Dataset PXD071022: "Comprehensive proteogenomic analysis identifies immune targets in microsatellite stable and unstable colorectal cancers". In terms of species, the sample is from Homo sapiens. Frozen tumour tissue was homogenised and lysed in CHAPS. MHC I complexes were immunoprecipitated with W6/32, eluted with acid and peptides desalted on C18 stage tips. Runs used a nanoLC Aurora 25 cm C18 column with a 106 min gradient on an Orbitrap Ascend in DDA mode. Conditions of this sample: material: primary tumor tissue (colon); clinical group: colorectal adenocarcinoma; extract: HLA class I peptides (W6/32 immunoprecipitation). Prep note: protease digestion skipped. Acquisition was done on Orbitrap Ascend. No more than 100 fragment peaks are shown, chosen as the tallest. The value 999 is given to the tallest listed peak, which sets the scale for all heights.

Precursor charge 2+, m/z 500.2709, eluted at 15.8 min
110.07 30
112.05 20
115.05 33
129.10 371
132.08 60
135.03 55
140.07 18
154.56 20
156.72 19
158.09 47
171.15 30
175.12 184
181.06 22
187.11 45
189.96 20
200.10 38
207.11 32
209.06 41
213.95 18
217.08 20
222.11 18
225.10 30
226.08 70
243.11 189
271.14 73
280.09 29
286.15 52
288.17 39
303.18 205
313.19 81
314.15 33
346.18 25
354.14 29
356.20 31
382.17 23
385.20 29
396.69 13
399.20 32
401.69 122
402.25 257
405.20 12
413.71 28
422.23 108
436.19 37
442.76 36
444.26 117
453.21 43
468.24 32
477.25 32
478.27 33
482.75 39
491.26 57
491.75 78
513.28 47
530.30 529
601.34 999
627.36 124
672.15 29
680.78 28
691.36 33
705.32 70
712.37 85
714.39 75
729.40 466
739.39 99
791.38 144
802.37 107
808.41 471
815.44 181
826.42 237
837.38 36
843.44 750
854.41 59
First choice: GVNQAQVQR
Chance of being right: 99%
Theoretical neutral mass: 998.5257 Da
Intensity explained: 64%
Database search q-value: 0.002
Stretches of unproven order: G1-V2
Fragment annotation: 175.12 y1, 303.18 y2, 402.25 y3, 530.30 y4, 601.34 y5, 729.40 y6, 843.44 y7, 422.23 y7^2, 271.14 b3, 399.20 b4, 158.09 y1-NH3, 286.15 y2-NH3, 513.28 y4-NH3, 712.37 y6-NH3, 826.42 y7-NH3, 413.71 y7-NH3^2, 382.17 b4-NH3, 453.21 b5-NH3, 129.10 a2, 491.26 p-H2O^2, 491.75 p-NH3^2, 200.10 internal QA, 243.11 internal NQ, 314.15 internal NQA